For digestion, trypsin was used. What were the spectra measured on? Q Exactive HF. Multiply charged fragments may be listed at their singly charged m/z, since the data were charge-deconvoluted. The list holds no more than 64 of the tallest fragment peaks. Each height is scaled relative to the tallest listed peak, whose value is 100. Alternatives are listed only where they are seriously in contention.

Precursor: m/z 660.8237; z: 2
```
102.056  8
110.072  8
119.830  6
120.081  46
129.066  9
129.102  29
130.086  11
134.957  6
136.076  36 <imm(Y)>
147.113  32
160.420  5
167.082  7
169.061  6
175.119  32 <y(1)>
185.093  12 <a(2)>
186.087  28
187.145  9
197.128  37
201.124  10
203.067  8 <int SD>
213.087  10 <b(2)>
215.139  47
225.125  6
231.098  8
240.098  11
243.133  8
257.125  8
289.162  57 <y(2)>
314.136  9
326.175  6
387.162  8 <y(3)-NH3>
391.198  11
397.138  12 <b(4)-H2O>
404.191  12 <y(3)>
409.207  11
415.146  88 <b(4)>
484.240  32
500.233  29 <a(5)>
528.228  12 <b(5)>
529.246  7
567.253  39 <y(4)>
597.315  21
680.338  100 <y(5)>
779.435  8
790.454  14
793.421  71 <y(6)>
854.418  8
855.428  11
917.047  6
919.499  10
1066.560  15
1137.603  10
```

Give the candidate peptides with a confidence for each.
{"(-17.03)-QTSDIILYDNR": 0.99}

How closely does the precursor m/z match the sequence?
Compared with the calculated m/z (660.8251), the error amounts to -2.2 ppm.

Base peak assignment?
m/z 680.338: y(5), the last 5 residues (LYDNR), charge 1+.